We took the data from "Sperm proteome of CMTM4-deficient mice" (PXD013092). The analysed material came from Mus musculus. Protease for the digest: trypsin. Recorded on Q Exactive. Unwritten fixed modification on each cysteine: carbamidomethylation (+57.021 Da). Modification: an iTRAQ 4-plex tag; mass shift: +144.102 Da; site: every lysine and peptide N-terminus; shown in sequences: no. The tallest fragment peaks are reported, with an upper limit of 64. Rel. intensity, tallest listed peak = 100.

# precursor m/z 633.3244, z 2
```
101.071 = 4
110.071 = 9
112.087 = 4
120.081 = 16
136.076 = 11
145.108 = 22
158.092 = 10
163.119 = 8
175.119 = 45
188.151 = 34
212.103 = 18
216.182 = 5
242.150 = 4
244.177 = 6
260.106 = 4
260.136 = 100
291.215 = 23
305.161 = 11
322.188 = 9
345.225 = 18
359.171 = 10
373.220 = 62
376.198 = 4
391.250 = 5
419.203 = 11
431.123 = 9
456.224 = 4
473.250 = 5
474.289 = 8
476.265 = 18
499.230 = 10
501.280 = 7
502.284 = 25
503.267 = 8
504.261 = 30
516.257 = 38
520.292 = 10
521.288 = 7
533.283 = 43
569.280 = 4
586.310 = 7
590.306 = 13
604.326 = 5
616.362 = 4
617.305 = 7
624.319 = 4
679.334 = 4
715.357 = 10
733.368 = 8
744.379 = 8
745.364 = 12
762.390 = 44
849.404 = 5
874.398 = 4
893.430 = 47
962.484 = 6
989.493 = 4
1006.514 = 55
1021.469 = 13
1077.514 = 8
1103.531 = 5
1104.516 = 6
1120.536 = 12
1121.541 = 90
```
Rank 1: DLMQTPNFR
Chance of being right: 99%
Modified residues: only the fixed ones | Calculated mass: 1264.6356 Da | Error: -1.1 ppm | Intensity explained: 64% | Bonds covered: 6 of 8 | Species: Mus musculus
Fragment ions: b1 (260.14), b2 (373.22), y8 (1006.51), y7 (893.43), y1 (175.12), y6 (762.39), y4 (533.28), y4-NH3 (516.26), b3 (504.26), whole tag (145.11), int(PN) (212.10), a2 (345.23), a3 (476.27), imm F (120.08), y6-NH3 (745.36), y2-NH3 (305.16), y3-NH3 (419.20), b5-H2O (715.36), int(PNF) (359.17), y1-NH3 (158.09), y2 (322.19), y6-H2O (744.38), b5 (733.37), y5-NH3 (617.31), imm Q (101.07), precursor-H2O++ (624.32), int(MQ) (260.11), y8-NH3 (989.49), imm R-NH3 (112.09)